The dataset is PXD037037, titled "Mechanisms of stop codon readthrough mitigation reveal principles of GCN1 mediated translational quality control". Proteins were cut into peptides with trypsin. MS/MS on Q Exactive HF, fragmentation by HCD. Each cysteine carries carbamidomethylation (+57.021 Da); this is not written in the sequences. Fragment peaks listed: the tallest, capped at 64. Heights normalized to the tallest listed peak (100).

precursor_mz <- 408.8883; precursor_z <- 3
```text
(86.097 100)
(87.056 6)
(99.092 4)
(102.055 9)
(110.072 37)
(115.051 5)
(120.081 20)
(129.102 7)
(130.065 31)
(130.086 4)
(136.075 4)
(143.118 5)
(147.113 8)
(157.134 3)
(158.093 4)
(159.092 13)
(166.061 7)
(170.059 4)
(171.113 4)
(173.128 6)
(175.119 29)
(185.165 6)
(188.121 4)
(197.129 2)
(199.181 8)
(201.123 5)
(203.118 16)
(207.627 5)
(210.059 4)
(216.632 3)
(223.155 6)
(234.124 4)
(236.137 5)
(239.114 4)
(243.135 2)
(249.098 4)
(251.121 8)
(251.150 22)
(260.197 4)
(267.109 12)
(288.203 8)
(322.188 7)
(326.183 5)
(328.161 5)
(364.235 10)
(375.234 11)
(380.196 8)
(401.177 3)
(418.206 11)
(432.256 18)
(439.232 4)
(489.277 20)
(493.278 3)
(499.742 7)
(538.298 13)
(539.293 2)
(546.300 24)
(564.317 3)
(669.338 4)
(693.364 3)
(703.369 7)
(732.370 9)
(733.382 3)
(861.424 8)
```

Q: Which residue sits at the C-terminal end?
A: Residue: arginine (R).

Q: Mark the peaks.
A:
  175.119 y1+ +R
  288.203 y2+ +I
  375.234 y3+ +S
  188.121 y3++
  432.256 y4+ +G
  216.632 y4++
  489.277 y5+ +G
  546.300 y6+ +G
  732.370 y7+ +W
  861.424 y8+ +E
  499.742 y9++ +H
  364.235 b3+ +LLH
  493.278 b4+ +E
  158.093 y1-NH3+
  207.627 y4-H2O++
  236.137 y5-H2O++
  199.181 a2+
  87.056 int. GG-CO
  115.051 int. GG
  173.128 int. SI-CO
  201.123 int. SI
  223.155 int. LH-CO
  239.114 int. HE-CO
  249.098 int. HE-H2O
  251.150 int. LH
  267.109 int. HE
  380.196 int. LHE
  86.097 immonium L/I
  102.055 immonium E
  110.072 immonium H
  159.092 immonium W

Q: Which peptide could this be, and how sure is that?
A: LLHEWGGGSIR
Assignment confidence: 99%

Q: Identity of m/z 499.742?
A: The signal at m/z 499.742 corresponds to y9++, namely the last 9 residues (HEWGGGSIR), charge 2+.